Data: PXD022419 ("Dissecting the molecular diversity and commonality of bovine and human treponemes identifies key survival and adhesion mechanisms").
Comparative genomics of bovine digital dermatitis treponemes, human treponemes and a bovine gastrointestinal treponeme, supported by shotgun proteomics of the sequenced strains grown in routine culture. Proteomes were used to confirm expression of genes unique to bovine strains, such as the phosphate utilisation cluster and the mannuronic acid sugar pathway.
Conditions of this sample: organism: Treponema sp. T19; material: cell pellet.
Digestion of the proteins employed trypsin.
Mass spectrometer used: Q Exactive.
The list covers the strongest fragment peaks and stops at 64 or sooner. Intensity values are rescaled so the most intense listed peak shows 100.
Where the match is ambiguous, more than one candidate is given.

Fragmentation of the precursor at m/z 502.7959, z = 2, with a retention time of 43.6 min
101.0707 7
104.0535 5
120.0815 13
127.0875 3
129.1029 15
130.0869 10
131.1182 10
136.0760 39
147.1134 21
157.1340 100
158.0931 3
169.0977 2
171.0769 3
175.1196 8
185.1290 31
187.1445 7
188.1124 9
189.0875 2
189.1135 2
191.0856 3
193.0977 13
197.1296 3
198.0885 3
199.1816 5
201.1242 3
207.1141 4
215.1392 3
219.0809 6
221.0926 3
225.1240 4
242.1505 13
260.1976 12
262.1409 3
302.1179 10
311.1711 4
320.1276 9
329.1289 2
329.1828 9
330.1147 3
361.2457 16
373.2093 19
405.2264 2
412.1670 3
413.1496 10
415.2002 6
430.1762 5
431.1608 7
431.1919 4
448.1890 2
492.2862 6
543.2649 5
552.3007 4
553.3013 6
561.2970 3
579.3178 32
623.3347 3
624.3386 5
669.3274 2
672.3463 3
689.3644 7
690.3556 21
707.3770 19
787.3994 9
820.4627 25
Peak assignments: {"y1": 147.1134, "y2": 260.1976, "y3": 361.2457, "y4": 492.2862, "y5": 579.3178, "y6": 707.3770, "y7": 820.4627, "b2": 185.1290, "y1-H2O": 129.1029, "y1-NH3": 130.0869, "y6-H2O": 689.3644, "y6-NH3": 690.3556, "a2": 157.1340, "internal TL-CO": 187.1445, "internal SM-CO": 191.0856, "internal TL-H2O": 197.1296, "internal TL": 215.1392, "internal SM": 219.0809, "internal IQ": 242.1505, "internal SMT-H2O": 302.1179, "internal IQS-H2O": 311.1711, "internal SMT": 320.1276, "internal IQS": 329.1828, "internal QSMT": 448.1890, "Q immonium": 101.0707, "M immonium": 104.0535}
Leading candidate: AIIQSMTLK - 0.70 / AIIQSMTIK - 0.25
Mass alone cannot separate the I and L versions.
Measured neutral mass: 1003.577 Da